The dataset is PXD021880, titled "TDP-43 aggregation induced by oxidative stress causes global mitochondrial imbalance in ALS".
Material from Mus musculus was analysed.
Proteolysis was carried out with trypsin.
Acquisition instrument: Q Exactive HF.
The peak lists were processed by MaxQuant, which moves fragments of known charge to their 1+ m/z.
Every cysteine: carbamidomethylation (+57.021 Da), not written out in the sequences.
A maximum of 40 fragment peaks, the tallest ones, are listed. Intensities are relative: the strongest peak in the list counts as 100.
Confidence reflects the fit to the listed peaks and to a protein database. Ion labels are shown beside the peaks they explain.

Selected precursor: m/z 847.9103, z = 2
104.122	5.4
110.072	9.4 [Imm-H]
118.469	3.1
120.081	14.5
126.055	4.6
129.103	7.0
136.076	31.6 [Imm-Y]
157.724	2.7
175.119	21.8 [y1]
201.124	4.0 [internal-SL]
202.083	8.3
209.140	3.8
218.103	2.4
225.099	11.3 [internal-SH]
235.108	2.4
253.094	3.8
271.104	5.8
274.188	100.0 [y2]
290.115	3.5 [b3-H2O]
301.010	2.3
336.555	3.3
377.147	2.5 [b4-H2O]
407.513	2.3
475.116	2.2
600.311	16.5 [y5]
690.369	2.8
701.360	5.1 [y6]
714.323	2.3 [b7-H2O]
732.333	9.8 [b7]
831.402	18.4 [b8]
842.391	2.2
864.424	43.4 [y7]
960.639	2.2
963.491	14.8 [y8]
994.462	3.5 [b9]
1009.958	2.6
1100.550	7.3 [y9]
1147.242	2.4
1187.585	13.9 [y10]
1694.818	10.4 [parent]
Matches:
  GSYSLSHVYTPNDVR	confident, 99%
Modified residues: none; Molecular formula: C74H111N21O25; Calculated monoisotopic mass: 1693.8060 Da; Error: +0.0 ppm; Cleavages seen: 8 of 14; Protein's organism: Mus musculus; Observed mass: 1693.806 Da